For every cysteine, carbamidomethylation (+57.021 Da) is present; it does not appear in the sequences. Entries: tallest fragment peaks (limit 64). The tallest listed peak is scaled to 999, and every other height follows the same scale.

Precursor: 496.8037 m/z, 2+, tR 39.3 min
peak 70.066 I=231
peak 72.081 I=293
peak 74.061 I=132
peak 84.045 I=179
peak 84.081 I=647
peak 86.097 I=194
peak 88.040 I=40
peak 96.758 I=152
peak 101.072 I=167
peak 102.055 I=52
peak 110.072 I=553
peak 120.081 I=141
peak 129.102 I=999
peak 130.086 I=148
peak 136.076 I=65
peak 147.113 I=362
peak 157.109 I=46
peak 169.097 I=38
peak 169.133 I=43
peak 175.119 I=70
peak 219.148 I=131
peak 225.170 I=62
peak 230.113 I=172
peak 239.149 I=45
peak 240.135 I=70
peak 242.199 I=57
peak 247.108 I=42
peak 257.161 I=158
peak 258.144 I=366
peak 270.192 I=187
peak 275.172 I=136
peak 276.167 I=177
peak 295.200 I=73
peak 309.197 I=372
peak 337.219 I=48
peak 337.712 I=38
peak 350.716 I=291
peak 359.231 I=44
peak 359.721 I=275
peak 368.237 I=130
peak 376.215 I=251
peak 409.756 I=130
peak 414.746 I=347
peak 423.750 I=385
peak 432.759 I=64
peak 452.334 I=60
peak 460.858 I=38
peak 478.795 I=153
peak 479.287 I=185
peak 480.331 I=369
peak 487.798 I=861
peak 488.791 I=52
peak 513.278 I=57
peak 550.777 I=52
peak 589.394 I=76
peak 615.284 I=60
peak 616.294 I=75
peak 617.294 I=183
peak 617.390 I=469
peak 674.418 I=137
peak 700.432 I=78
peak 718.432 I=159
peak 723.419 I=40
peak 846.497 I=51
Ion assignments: 147.113 = y1, 275.172 = y2, 376.215 = y3, 513.278 = y4, 723.419 = y6, 270.192 = b2, 480.331 = b4, 617.390 = b5, 309.197 = b5 2+, 718.432 = b6, 359.721 = b6 2+, 846.497 = b7, 423.750 = b7 2+, 129.102 = y1-H2O, 130.086 = y1-NH3, 257.161 = y2-H2O, 258.144 = y2-NH3, 409.756 = y7-H2O 2+, 700.432 = b6-H2O, 350.716 = b6-H2O 2+, 414.746 = b7-H2O 2+, 242.199 = a2, 452.334 = a4, 589.394 = a5, 487.798 = prec-H2O 2+, 230.113 = int. TQ, 70.066 = imm(P), 74.061 = imm(T), 84.045 = imm(Q-NH3), 84.081 = imm(K-NH3), 86.097 = imm(L/I), 101.072 = imm(Q), 110.072 = imm(H)
Potential peptides:
* RIPLHTQK (prob. 99%)
Molecular formula: C44H77N15O11
Theoretical neutral mass: 991.5927 Da
Error: +0.1 ppm
Bonds covered: 5 of 7
Neutral mass: 991.593 Da
Residues the ladder does not order: R1-I2, P3-L4

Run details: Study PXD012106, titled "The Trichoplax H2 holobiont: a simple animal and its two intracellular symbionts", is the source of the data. The biological material was derived from Trichoplax sp. H2. Metaproteomics of whole Trichoplax H2 animals hosting two intracellular bacterial symbionts. Pooled samples of 10 or 30 individuals were analysed to characterise symbiont physiology. No experimental contrast between conditions is designed. Conditions of this sample: material: whole animals. The proteins had been digested by trypsin. Fragmentation: HCD; instrument: Q Exactive.